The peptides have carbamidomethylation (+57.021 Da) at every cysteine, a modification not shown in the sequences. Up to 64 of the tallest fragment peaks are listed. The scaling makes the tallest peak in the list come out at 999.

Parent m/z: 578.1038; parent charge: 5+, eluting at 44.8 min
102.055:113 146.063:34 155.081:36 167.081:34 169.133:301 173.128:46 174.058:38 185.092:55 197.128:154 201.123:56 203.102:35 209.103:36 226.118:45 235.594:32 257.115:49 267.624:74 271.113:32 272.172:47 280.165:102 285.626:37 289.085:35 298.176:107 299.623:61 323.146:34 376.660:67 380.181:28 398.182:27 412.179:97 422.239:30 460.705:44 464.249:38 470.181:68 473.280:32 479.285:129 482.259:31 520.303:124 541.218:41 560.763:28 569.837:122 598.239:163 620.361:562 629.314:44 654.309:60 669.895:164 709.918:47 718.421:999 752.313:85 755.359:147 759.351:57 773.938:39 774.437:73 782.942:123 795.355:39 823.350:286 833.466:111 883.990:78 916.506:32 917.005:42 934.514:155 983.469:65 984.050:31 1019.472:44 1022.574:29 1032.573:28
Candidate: AHNM[Oxidation]AGPGAPVTTTEPVTVQEILQRPR
ID confidence: high
Theoretical neutral mass: 2885.4818 Da; Explained intensity: 86%; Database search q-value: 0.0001; Source protein: Myosin-binding protein C, cardiac-type (MYBPC3, Q14896); Organism: Homo sapiens; Neutral mass: 2885.483 Da; Order taken from the database: A1-H2, P7-G8, Q20-R25, P26-R27
Fragment ions: 272.172 -> y2 +PR, 520.303 -> y8++, 569.837 -> y9++ +V, 620.361 -> y10++ +T, 669.895 -> y11++ +V, 718.421 -> y12++ +P, 479.285 -> y12+++, 782.942 -> y13++ +E, 833.466 -> y14++ +T, 883.990 -> y15++ +T, 934.514 -> y16++ +T, 984.050 -> y17++ +V, 1032.573 -> y18++ +P, 209.103 -> b2 +AH, 323.146 -> b3 +N, 470.181 -> b4 +M[Oxidation], 235.594 -> b4++, 541.218 -> b5 +A, 271.113 -> b5++, 598.239 -> b6 +G, 299.623 -> b6++, 752.313 -> b8 +PG, 376.660 -> b8++, 823.350 -> b9 +A, 412.179 -> b9++, 460.705 -> b10++ +P, 1019.472 -> b11 +V, 560.763 -> b12++ +T, 1022.574 -> y8-NH3, 773.938 -> y13-H2O++, 774.437 -> y13-NH3++, 759.351 -> b9-CH4SO, 795.355 -> a9, 155.081 -> internal-GP, 169.133 -> internal-PV-CO, 173.128 -> internal-VT-CO, 185.092 -> internal-TT-H2O, 197.128 -> internal-PV, 201.123 -> internal-VT, 203.102 -> internal-TT, 226.118 -> internal-AGP, 280.165 -> internal-PVT-H2O, 298.176 -> internal-PVT, 422.239 -> internal-PGAPV, 629.314 -> internal-PVTTTE, 102.055 -> immonium E

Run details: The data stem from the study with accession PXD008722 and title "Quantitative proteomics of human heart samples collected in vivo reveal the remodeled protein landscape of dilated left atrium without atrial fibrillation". organism=Homo sapiens. Conditions of this sample: material: right atrium biopsy; clinical group: mitral valve regurgitation; fraction: 12. Protease used: trypsin. For these measurements the instrument was Q Exactive and fragmentation was done by HCD.